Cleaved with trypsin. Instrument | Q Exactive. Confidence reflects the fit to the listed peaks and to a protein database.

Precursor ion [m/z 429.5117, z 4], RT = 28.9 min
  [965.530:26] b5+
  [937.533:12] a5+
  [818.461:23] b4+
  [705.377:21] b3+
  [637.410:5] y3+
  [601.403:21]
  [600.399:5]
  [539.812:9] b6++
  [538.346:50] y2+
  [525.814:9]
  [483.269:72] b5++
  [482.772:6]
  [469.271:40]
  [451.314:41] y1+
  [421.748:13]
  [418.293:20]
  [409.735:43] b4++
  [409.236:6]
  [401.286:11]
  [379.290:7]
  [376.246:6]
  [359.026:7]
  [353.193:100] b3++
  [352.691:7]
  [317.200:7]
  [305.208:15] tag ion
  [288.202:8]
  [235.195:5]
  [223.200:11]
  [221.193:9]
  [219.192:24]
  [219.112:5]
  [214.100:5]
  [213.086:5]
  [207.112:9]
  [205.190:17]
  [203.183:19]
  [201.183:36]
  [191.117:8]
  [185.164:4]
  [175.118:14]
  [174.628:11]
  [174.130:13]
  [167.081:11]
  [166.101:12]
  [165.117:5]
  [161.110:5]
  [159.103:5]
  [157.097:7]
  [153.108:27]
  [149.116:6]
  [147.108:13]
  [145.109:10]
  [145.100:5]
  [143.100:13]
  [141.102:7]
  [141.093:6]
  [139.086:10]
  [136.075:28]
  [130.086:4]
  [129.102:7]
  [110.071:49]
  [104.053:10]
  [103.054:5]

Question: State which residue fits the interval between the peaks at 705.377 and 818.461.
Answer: Subtraction gives 113.084, which matches the residue mass of leucine or isoleucine (L/I) (113.084).

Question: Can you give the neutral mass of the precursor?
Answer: It is 1714.018 Da, since (m/z − 1.00728) × 4 gives that value.

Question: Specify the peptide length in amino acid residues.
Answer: A total of 9 residues.

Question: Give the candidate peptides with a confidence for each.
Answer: [iTRAQ8plex]-REDLFIVSK[iTRAQ8plex], 0.99